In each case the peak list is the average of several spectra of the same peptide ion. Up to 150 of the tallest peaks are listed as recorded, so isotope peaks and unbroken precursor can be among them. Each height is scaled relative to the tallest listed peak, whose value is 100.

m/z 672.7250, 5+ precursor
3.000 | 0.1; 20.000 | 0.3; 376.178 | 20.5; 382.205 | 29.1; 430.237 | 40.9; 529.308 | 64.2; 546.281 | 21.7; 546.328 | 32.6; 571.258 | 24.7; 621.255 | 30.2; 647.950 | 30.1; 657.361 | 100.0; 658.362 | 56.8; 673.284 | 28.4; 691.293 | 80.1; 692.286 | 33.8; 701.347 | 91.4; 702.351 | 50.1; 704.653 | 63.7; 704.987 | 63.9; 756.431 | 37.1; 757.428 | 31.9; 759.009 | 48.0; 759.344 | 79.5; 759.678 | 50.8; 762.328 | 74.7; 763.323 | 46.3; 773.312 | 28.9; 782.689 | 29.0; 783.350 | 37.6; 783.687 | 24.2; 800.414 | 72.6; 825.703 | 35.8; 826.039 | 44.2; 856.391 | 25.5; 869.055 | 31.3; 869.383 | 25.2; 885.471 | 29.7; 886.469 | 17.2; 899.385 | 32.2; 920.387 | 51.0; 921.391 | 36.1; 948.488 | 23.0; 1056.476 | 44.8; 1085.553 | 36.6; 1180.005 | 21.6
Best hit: KFPGVQVEEAYGLTEHSC[Carbamidomethyl]ITLTHAASGDDAR
Match confidence: 90%
Calculated mass: 3358.5888 Da | Intensity explained: 71% | Stretches of unproven order: K1-G4, G12-L13, T14-E15, H16-T22, A25-R31
Peaks accounted for:
  382.21 int. PGVQ
  430.24 b4
  529.31 b5
  571.26 y16³⁺
  647.95 y18³⁺
  657.36 b6
  658.36 b6 13C
  691.29 y7
  692.29 y7 13C
  701.35 b13-NH3²⁺
  704.65 y20³⁺
  704.99 y20³⁺ 13C
  756.43 b7
  757.43 b7 13C
  759.01 y21³⁺
  759.34 y21³⁺ 13C
  759.68 y21³⁺ 13C2
  762.33 y8
  763.32 y8 13C
  782.69 y22³⁺
  825.70 y23³⁺
  826.04 y23³⁺ 13C
  856.39 y16²⁺
  885.47 b8
  886.47 b8 13C
  899.39 y9
  1056.48 y20²⁺
  1085.55 b10

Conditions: This one is from Zea mays. Fragmentation method: CID.